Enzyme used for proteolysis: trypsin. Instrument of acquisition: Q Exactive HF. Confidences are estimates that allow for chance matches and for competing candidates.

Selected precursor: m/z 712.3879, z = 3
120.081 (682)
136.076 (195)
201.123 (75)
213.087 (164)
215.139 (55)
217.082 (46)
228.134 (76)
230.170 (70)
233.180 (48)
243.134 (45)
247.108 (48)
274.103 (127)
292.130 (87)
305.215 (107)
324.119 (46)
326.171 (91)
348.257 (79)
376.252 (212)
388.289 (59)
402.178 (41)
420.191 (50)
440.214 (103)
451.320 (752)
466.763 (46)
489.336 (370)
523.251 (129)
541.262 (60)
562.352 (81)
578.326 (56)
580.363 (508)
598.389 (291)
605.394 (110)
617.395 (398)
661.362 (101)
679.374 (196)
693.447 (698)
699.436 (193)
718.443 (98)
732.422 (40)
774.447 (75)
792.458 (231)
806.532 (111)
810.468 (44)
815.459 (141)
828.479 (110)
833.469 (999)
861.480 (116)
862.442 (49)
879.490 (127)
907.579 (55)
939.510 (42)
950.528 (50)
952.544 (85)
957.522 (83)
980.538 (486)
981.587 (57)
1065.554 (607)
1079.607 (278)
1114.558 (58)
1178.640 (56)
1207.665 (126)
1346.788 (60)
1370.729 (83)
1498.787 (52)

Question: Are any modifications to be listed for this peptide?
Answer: Yes, report a TMTpro tag on the N-terminus and a TMTpro tag on K13.

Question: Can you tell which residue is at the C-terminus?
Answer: Lysine, i.e. K.

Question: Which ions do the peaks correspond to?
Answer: 451.32 y1 +K[+304.2071], 598.39 y2 +F, 699.44 y3 +T, 828.48 y4 +E, 957.52 y5 +E, 578.33 b2 +[+304.2071]-WS, 679.37 b3 +T, 792.46 b4 +L, 879.49 b5 +S, 950.53 b6 +A, 1065.55 b7 +D, 1178.64 b8 +I, 810.47 y4-H2O, 939.51 y5-H2O, 661.36 b3-H2O, 774.45 b4-H2O, 861.48 b5-H2O, 274.10 int. SAD, 120.08 F immonium, 305.22 cleaved tag

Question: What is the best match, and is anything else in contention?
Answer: [+304.2071]-WSTLSADIEETFK[+304.2071], probability 0.99